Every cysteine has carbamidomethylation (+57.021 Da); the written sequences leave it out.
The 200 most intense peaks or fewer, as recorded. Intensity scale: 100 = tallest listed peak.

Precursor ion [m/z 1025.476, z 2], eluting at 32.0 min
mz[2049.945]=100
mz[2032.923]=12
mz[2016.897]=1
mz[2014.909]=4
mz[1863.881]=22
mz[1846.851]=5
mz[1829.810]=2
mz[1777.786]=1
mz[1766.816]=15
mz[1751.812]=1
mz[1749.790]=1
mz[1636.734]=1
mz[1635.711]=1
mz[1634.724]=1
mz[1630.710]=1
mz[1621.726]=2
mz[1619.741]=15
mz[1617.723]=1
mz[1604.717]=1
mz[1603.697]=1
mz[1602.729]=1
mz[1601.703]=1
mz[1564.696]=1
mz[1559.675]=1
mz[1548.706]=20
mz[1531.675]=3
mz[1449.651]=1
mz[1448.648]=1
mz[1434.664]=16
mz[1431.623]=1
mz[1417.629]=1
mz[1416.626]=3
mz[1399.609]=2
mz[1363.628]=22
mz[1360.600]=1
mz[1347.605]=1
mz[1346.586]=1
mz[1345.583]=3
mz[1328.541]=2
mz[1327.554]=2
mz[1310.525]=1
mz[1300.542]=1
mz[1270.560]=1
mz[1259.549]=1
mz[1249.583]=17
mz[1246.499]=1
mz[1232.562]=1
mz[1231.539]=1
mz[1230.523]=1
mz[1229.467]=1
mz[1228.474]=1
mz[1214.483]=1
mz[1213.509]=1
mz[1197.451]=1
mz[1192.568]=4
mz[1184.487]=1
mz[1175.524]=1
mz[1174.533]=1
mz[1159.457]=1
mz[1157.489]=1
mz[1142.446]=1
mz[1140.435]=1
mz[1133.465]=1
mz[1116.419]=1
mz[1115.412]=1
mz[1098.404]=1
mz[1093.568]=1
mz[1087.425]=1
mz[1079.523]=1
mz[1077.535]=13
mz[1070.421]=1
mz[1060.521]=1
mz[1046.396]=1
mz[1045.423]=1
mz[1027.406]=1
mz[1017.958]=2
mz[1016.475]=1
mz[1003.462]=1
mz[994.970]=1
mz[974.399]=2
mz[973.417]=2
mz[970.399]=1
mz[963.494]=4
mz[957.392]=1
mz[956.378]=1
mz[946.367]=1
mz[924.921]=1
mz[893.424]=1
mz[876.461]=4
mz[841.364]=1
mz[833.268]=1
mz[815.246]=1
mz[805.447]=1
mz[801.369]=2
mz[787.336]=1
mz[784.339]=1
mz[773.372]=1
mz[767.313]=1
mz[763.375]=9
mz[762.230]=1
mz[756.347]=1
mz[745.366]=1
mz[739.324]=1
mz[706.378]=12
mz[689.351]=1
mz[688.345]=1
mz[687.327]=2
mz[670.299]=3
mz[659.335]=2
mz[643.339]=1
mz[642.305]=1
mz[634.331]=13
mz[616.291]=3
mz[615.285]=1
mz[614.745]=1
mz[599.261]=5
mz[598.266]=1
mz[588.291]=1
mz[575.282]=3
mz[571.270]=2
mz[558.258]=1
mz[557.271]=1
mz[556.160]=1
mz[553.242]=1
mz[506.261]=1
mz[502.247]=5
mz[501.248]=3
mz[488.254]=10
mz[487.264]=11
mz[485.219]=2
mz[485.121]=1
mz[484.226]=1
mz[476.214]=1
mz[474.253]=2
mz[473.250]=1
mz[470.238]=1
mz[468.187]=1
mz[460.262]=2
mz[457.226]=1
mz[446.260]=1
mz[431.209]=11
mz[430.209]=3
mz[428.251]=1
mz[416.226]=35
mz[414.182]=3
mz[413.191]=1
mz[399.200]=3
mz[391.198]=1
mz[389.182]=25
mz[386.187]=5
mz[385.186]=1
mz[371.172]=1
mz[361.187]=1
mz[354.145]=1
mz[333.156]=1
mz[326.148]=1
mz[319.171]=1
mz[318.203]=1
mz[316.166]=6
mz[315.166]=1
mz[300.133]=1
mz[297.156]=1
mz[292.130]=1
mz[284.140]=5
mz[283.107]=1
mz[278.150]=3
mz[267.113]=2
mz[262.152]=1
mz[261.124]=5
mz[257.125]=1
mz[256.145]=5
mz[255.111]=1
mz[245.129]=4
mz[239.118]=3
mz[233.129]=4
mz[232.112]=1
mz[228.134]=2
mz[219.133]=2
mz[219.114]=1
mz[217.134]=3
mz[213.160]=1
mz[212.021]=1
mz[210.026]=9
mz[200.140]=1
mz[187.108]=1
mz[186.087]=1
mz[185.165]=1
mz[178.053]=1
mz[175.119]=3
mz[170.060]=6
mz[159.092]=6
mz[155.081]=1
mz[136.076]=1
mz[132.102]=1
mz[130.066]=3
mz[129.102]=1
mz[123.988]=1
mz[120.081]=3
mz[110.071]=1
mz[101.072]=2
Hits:
* WPFANANGDNSLEFAPGSR (99%)
Mods: none; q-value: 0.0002; From protein: Uncharacterized protein (ACA1_145900, L8GDY5); Protein positions: 520-538; Species: Acanthamoeba castellanii; Observed mass: 2048.937 Da; Order not shown by the fragments: none
Matched peaks:
y1+	175.12
y2+	262.15
y3+	319.17
y4+	416.23
y5+	487.26
y6+	634.33
y7+	763.38
y8+	876.46
y9+	963.49
y10+	1077.54
y11+	1192.57
y12+	1249.58
y13+	1363.63
y14+	1434.66
y15+	1548.71
y16+	1619.74
y17+	1766.82
y18+	1863.88
b2+	284.14
b3+	431.21
b4+	502.25
b5+	616.29
b6+	687.33
b7+	801.37
b9+	973.42
b13+	1416.63
b15+	1634.72
y4-NH3+	399.20
y5-NH3+	470.24
y7-H2O+	745.37
y12-NH3+	1232.56
y15-NH3+	1531.68
y16-NH3+	1602.73
y17-NH3+	1749.79
y18-NH3+	1846.85
b5-NH3+	599.26
b6-NH3+	670.30
b7-NH3+	784.34
b8-NH3+	841.36
b12-NH3+	1270.56
a2+	256.15
a4+	474.25
a5+	588.29
a6+	659.34
a7+	773.37
prec-H2O++	1016.48
prec+	2049.95
internal PG	155.08
internal AN	186.09
internal PF-CO	217.13
internal FA	219.11
internal PF	245.13
internal ANA	257.13
internal NSL-H2O	297.16
internal NAN	300.13
internal NSL	315.17
internal PFA	316.17
internal FAN	333.16
internal PFAN	430.21
internal PFANA	501.25
imm(F)	120.08
imm(W)	159.09
b13+ isotope	1417.63

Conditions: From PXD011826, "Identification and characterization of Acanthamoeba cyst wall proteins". Taxonomy: Acanthamoeba castellanii str. Neff. Cysts bead-beaten, cyst walls purified on Percoll gradient and membrane filtration, reduced, alkylated, trypsin or chymotrypsin digestion; C18 nanoUPLC, 2-40% ACN gradient 40 or 90 min, Q Exactive or Q Exactive HF, data-dependent. Digest: trypsin.